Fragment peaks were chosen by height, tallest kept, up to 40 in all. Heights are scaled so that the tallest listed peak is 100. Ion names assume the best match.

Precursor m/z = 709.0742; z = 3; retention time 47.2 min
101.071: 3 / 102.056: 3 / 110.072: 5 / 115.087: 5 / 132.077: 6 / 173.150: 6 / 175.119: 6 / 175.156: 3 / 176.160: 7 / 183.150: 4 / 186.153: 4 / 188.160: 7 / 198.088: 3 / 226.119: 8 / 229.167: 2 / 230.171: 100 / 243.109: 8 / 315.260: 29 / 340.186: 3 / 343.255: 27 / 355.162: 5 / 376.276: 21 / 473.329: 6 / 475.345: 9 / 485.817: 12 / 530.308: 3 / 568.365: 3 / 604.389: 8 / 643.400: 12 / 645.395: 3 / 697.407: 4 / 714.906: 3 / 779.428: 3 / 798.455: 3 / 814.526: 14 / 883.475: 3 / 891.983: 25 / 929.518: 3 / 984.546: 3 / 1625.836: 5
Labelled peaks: 376.276 is y1+, 475.345 is y2+, 604.389 is y3+, 814.526 is y5+, 485.817 is y6++, 714.906 is y11++, 779.428 is y12++, 891.983 is y14++, 343.255 is b1+, 568.365 is b3+, 697.407 is b4+, 798.455 is b5+, 883.475 is y14-NH3++, 315.260 is a1+, 226.119 is int(PQ), 243.109 is int(AGN), 340.186 is int(PIE), 355.162 is int(PQE), 101.071 is Imm-Q, 102.056 is Imm-E, 230.171 is intact tag
Best hit: [TMT6plex]-LPQETAGNDRPIEVK[TMT6plex] (confident, 99%)
PTMs: a TMT 6/10/11-plex tag on the N-terminus and a TMT 6/10/11-plex tag on K15 | Molecular formula: C87[13C]8H159N23[15N]2O29 | Calculated mass: 2124.1945 Da | Precursor error: +3.0 ppm | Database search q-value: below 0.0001 | Species: Mus musculus | Neutral mass: 2124.201 Da | Stretches of unproven order: P2-Q3, A6-D9, P11-I12

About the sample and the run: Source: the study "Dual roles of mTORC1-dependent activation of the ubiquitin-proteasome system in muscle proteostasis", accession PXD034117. The sample comes from Mus musculus. Sample conditions: material: skeletal muscle. Proteolysis was carried out with trypsin. The measurements were made on Q Exactive HF.